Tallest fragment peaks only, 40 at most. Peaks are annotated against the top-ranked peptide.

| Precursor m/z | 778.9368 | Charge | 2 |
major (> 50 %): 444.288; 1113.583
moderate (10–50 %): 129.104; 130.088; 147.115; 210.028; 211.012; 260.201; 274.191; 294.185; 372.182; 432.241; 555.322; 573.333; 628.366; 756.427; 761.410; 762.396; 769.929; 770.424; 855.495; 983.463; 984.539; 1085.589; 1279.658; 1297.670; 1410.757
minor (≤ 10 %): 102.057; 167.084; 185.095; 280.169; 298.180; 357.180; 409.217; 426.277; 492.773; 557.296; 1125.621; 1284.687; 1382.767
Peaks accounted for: y1 +K (147.115) | y2 +I (260.201) | y4 +PS (444.288) | y5 +E (573.333) | y10 (1125.621) | b3 +RFQ (432.241) | b5 +PV (628.366) | b6 +Q (756.427) | b7 +V (855.495) | b8 +E (984.539) | b8^2 (492.773) | b9 +E (1113.583) | b9^2 (557.296) | b11 +PS (1297.670) | b12 +I (1410.757) | y1-18 (129.104) | y1-17 (130.088) | y4-18 (426.277) | y5-18 (555.322) | b11-18 (1279.658) | a9 (1085.589) | a12 (1382.767) | p-18^2 (769.929) | p-17^2 (770.424) | int PS-18 (167.084) | int PS (185.095) | int PSI-18 (280.169) | int PSI (298.180) | int QVE (357.180) | imm. E (102.057)
Proposed sequence: RFQPVQVEEPSIK
P(correct): 0.99
PTMs: none; Precursor mass error: +14.9 ppm; Share of listed intensity explained: 76%; Residues whose order the peaks leave open: R1-Q3, P4-V5, P10-S11

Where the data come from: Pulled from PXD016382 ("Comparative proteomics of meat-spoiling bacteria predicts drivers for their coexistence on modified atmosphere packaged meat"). Sample details: material: bacterial cells; medium: meat simulation medium; time: exponential growth phase. The proteins underwent trypsin digestion. Precursors were fragmented using HCD; instrument: Q Exactive HF-X.